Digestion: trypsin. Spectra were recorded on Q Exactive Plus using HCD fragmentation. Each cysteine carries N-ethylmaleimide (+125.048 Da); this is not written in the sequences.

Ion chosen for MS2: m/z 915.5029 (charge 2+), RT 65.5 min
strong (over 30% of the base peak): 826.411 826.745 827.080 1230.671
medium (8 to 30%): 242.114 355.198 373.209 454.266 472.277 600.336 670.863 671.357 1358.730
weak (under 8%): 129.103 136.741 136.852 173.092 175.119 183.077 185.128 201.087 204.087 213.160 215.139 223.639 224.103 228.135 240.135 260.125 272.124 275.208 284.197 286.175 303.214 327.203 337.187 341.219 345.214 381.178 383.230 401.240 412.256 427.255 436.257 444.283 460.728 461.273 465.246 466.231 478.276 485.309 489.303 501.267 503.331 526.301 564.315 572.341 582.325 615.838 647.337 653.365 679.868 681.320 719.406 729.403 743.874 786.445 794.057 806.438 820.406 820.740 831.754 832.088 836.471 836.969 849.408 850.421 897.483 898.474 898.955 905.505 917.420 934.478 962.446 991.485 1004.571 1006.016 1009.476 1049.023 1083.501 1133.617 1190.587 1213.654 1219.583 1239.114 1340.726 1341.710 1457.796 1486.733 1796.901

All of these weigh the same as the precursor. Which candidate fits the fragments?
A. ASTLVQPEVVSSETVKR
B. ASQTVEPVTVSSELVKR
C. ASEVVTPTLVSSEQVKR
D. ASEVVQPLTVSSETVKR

Choice A (ASTLVQPEVVSSETVKR).

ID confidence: firm
Fragment matches:
1230.671 → y11
1358.730 → y12
373.209 → b4
472.277 → b5
671.357 → y12-NH3^2
355.198 → b4-H2O
242.114 → b3-H2O
454.266 → b5-H2O
600.336 → b6
670.863 → y12-H2O^2
905.505 → y8
1457.796 → y13
444.283 → a5
260.125 → b3
806.438 → y7
1341.710 → y12-NH3
615.838 → y11^2
679.868 → y12^2
345.214 → a4
582.325 → b6-H2O
175.119 → y1
1004.571 → y9
729.403 → y13^2
836.969 → y15^2+i
228.135 → int. VQ
1133.617 → y10
215.139 → int. TL
401.240 → int. STLV
286.175 → int. VVS
213.160 → int. LV
572.341 → a6
341.219 → int. LVQ
836.471 → y15^2
503.331 → y4
1213.654 → y11-NH3
303.214 → y2
719.406 → y6
1340.726 → y12-H2O